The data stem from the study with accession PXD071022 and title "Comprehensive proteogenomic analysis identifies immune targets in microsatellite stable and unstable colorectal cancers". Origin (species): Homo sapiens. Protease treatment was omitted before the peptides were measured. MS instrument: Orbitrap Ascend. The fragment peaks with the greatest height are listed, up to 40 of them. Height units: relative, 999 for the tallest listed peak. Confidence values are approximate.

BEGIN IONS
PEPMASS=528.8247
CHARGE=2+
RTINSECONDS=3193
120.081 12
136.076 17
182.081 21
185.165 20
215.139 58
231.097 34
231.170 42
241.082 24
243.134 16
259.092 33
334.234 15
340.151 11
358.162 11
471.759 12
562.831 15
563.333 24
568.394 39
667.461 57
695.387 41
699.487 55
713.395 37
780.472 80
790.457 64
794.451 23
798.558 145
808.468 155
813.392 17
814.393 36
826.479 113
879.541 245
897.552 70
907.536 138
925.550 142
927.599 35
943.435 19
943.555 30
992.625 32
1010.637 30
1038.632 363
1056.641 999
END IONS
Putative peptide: EEVARKLVI (almost certain, 99%)
Precursor error: +0.9 ppm
Matched intensity: 63%
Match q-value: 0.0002
Measured neutral mass: 1055.635 Da
Residues whose order the peaks leave open: A4-K6
Peak annotations: y_2 231.170 | y_6 699.487 | y_7 798.558 | y_8 927.599 | b_2 259.092 | b_3 358.162 | b_6 713.395 | b_7 826.479 | b_8 925.550 | b_2-H2O 241.082 | b_3-H2O 340.151 | b_6-H2O 695.387 | b_7-H2O 808.468 | b_8-H2O 907.536 | a_2 231.097 | a_8 897.552 | precursor 1056.641